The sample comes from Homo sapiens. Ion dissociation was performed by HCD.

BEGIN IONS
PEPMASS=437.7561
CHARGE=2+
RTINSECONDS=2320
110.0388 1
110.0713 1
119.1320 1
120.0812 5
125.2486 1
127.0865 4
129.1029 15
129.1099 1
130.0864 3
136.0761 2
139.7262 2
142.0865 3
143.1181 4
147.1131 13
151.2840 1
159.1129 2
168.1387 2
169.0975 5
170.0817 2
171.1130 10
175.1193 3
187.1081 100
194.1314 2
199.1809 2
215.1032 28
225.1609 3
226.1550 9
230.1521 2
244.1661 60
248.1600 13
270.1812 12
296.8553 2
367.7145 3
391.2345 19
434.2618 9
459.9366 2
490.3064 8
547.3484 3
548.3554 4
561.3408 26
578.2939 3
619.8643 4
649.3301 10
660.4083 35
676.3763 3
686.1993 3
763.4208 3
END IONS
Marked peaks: a2 = 187.11, y2 = 244.17, y6 = 660.41, b2 = 215.10, y5 = 561.34, y3 = 391.23, y1-18 = 129.10, y1 = 147.11, int. VVA = 270.18, int. VA = 171.11, y2-18 = 226.16, y4 = 490.31, Imm-F = 120.08, int. VA-28 = 143.12, y1-17 = 130.09
Match: DVVAVFPK
Est. probability: 0.99
Not ruled out: nothing close
Molecular formula: C42H67N9O11
Calculated mass: 873.4960 Da
Precursor error: +1.9 ppm
Bond coverage: 6 of 7
Species: Homo sapiens
Neutral mass: 873.498 Da
Residues the ladder does not order: D1-V2